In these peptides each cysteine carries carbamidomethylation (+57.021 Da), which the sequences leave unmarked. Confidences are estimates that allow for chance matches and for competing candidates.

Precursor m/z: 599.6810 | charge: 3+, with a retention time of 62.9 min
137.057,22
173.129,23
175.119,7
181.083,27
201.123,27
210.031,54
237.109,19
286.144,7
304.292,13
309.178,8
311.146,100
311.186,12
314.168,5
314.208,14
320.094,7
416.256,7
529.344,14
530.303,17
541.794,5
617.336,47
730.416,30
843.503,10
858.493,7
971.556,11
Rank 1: SLLVDAVQQLLSGANLR (confidence 0.99)
Calculated mass: 1796.0156 Da
Error: +3.1 ppm
Matched intensity: 39%
Protein match: Uncharacterized protein (TGGT1_214140, S7VZ47)
Residues: 474-490
Protein's organism: Toxoplasma gondii
Neutral mass: 1796.021 Da
Stretches of unproven order: S1-L2, V4-Q8, G13-L16
Explained peaks: 175.119 -> y1, 530.303 -> y5, 617.336 -> y6, 730.416 -> y7, 843.503 -> y8, 971.556 -> y9, 201.123 -> b2, 314.208 -> b3, 541.794 -> y10-NH3++, 173.129 -> a2

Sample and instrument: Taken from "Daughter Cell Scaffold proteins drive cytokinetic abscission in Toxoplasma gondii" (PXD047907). Sample from Toxoplasma gondii GT1. The study characterises Daughter Cell Scaffold proteins (DCS1, DCS2, PP2A-B2/DCS3) needed for cytokinetic abscission in Toxoplasma gondii tachyzoites. HA-tagged auxin-degradable strains and the parental Tir1 strain were used in anti-HA co-immunoprecipitations, with input and bound fractions analysed by mass spectrometry to find interacting partners. Conditions of this sample: material: tachyzoites. Proteolysis: trypsin. Which instrument? Q Exactive.